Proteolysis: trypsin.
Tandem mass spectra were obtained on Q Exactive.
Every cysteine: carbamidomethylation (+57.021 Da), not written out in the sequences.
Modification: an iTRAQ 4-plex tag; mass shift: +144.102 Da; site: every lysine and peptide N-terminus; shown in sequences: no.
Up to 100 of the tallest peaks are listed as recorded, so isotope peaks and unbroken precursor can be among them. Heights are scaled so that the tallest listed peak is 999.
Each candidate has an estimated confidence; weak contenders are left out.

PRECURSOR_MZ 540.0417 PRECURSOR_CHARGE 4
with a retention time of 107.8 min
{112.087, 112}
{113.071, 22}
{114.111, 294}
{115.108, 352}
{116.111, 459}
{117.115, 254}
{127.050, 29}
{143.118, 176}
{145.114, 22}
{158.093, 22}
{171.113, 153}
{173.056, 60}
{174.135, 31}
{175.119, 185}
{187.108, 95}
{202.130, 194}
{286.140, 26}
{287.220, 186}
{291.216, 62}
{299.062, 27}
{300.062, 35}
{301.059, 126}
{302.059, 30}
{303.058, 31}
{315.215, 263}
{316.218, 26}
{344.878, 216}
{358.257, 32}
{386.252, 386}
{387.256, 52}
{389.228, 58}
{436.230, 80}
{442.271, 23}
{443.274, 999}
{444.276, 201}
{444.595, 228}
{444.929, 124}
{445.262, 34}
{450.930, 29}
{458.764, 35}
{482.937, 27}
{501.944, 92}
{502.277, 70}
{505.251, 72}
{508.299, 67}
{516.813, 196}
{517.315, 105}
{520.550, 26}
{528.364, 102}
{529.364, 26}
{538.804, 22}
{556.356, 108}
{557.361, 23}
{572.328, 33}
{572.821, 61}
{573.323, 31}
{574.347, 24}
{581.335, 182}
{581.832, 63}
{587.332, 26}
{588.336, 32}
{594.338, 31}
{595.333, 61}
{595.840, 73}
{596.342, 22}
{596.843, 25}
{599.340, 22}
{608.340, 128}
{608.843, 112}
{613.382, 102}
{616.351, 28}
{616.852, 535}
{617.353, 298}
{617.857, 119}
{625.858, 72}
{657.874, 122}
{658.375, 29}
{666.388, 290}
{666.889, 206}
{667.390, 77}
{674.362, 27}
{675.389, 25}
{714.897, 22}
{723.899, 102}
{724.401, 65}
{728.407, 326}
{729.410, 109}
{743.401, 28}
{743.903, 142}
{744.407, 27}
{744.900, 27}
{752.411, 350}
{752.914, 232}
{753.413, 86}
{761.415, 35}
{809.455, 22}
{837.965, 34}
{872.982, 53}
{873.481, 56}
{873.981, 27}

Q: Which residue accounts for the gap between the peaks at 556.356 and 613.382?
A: The spacing of 57.026 matches glycine (G), whose residue mass is 57.021.

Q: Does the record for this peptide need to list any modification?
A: Yes. What should be reported: phosphorylation on S14.

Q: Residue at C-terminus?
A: It is arginine (R).

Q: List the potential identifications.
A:
1. GIAGLGDVAEVRKS(+79.97)FNR - 0.99

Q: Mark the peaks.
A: [(112.09, "Imm-R-NH3"), (114.11, "reporter ion"), (115.11, "reporter ion"), (116.11, "reporter ion"), (117.12, "reporter ion"), (143.12, "internal GL-CO"), (158.09, "y1-NH3"), (171.11, "internal GL"), (173.06, "internal GD"), (174.14, "a1"), (175.12, "y1"), (202.13, "b1"), (286.14, "internal LGD"), (287.22, "a2"), (315.22, "b2"), (316.22, "b2+i"), (358.26, "a3"), (386.25, "b3"), (387.26, "b3+i"), (389.23, "y5-H3PO4^2"), (436.23, "y3"), (443.27, "b4"), (444.28, "b4+i"), (505.25, "y4-H3PO4"), (516.81, "y7-H3PO4^2"), (517.32, "y7-H3PO4^2+i"), (528.36, "a5"), (529.36, "a5+i"), (556.36, "b5"), (557.36, "b5+i"), (581.34, "y8-H3PO4^2"), (581.83, "y8-H3PO4^2+i"), (613.38, "b6"), (616.85, "y9-H3PO4^2"), (617.35, "y9-H3PO4^2+i"), (617.86, "y9-H3PO4^2+2i"), (666.39, "y10-H3PO4^2"), (666.89, "y10-H3PO4^2+i"), (667.39, "y10-H3PO4^2+2i"), (723.90, "y11-H3PO4^2"), (724.40, "y11-H3PO4^2+i"), (728.41, "b7"), (729.41, "b7+i"), (752.41, "y12-H3PO4^2"), (752.91, "y12-H3PO4^2+i"), (753.41, "y12-H3PO4^2+2i"), (872.98, "y15-H3PO4^2"), (873.48, "y15-H3PO4^2+i"), (873.98, "y15-H3PO4^2+2i")]

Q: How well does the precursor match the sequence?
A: The theoretical m/z is 540.0409, which gives an error of +1.4 ppm.

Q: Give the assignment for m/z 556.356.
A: Peak m/z 556.356 -> b5: the first 5 residues (GIAGL), charge 1+.

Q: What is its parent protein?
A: Glycogen phosphorylase, brain form (Pygb, Q8CI94), residues 18 to 34.